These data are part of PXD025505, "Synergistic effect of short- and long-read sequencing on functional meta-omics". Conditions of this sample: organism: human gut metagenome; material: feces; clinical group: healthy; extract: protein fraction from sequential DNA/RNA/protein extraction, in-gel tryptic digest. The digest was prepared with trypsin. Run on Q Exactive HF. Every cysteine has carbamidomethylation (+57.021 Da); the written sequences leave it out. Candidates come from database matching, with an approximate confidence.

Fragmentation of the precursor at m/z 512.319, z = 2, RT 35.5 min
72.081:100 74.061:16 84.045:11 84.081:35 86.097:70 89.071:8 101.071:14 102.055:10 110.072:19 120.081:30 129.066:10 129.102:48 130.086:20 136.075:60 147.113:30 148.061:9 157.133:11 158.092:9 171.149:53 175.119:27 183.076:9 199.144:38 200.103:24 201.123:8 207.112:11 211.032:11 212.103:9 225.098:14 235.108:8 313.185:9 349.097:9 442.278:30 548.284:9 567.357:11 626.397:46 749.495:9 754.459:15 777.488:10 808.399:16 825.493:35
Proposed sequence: VVAQIAPAVR (prob. 0.99)
Formula: C46H82N14O12 | Theoretical neutral mass: 1022.6237 Da | Matched intensity: 52% | Bond coverage: 5 of 9 | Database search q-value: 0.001 | Measured neutral mass: 1022.623 Da
Fragment matches:
72.081 100 immonium V
74.061 16 unknown
84.045 11 immonium Q-NH3
84.081 35 unknown
86.097 70 immonium L/I
89.071 8 unknown
101.071 14 immonium Q
102.055 10 unknown
110.072 19 unknown
120.081 30 unknown
129.066 10 unknown
129.102 48 unknown
130.086 20 unknown
136.075 60 unknown
147.113 30 unknown
148.061 9 unknown
157.133 11 unknown
158.092 9 y1-NH3+
171.149 53 a2+
175.119 27 y1+
183.076 9 unknown
199.144 38 b2+
200.103 24 int(AQ)
201.123 8 unknown
207.112 11 unknown
211.032 11 unknown
212.103 9 unknown
225.098 14 unknown
235.108 8 unknown
313.185 9 int(AQI)
349.097 9 unknown
442.278 30 y4+
548.284 9 unknown
567.357 11 unknown
626.397 46 y6+
749.495 9 unknown
754.459 15 y7+
777.488 10 unknown
808.399 16 unknown
825.493 35 y8+